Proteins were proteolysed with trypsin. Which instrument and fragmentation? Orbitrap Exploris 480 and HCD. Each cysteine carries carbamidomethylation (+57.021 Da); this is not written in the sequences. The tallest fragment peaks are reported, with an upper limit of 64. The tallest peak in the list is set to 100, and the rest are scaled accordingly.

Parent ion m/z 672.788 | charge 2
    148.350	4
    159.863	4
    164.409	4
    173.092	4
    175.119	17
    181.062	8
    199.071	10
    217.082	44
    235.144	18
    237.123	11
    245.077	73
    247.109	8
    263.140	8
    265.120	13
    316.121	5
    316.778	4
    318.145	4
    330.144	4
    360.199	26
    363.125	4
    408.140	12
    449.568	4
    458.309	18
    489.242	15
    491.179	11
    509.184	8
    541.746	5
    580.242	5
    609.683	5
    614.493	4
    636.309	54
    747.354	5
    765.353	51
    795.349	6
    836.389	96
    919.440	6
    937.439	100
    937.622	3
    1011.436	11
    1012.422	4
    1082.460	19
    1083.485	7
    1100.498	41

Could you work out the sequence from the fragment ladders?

The precursor ion (m/z 672.788, charge 2+) has a neutral mass of 1343.561 Da.

Series: y; read from: C-terminus; start: water plus a proton (19.018):
y1 175.119: +156.101 = R
y3 360.199: +185.080 = a gap, perhaps A + N, or G + Q
y4 489.242: +129.043 = E
y5 636.309: +147.067 = F
y6 765.353: +129.044 = E
y7 836.389: +71.036 = A
y8 937.439: +101.050 = T
y9 1100.498: +163.059 = Y
Mass difference, last y ion to MH+: 244.07 = a gap, perhaps D + E, or M(+15.99) + P

b-ion ladder, read starting at the N-terminus, from a single proton (1.007):
b2 245.077: +244.070 = a gap, perhaps D + E, or M(+15.99) + P
b3 408.140: +163.063 = Y
b4 509.184: +101.044 = T

That gives {244.070}YTAEFE{185.080}R; these steps do not settle the rest.

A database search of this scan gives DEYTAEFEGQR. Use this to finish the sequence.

244.070 = DE (calculated 244.070)
185.080 = GQ (calculated 185.080)
The peptide's calculated mass is 1343.563 Da.

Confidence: 99%
Annotated peaks: 173.092 (int(TA)); 175.119 (y1); 217.082 (a2); 237.123 (int(YT-CO)); 245.077 (b2); 247.109 (int(YT-H2O)); 265.120 (int(YT)); 360.199 (y3); 408.140 (b3); 489.242 (y4); 491.179 (b4-H2O); 509.184 (b4); 541.746 (y9-H2O++); 636.309 (y5); 765.353 (y6); 836.389 (y7); 937.439 (y8); 1100.498 (y9)